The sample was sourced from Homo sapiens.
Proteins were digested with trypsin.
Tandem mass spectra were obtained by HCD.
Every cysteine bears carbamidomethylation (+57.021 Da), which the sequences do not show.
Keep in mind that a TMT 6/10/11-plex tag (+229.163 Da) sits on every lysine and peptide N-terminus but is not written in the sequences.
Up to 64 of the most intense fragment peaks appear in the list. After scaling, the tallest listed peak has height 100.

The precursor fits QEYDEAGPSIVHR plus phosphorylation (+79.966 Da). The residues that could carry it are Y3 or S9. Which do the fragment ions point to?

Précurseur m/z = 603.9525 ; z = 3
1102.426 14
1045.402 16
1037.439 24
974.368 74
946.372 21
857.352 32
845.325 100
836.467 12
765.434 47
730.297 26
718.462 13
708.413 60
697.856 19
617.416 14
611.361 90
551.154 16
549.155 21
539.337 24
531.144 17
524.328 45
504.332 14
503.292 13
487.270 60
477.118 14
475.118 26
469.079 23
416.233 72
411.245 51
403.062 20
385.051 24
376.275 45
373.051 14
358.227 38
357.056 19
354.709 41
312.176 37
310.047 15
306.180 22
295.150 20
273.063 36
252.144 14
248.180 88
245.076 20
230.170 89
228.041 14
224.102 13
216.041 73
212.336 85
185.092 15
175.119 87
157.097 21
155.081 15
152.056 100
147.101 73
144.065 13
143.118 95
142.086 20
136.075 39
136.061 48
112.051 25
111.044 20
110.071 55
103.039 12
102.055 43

When tested against y5 at 611.361, b4 at 845.325 and b5 at 974.368, the placement at Y3 holds and the placement at S9 does not. The answer is Y3, corresponding to QEY(ph)DEAGPSIVHR.

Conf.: confident, 99%
Ion assignments: 175.119 y1, 312.176 y2, 411.245 y3, 524.328 y4, 611.361 y5, 306.180 y5 2+, 708.413 y6, 354.709 y6 2+, 765.434 y7, 836.467 y8, 358.227 b1, 487.270 b2, 730.297 b3, 845.325 b4, 974.368 b5, 1045.402 b6, 1102.426 b7, 295.150 y2-NH3, 946.372 a5, 102.055 immonium E, 110.071 immonium H, 136.075 immonium Y, 216.041 immonium Y(ph), 230.170 tag ion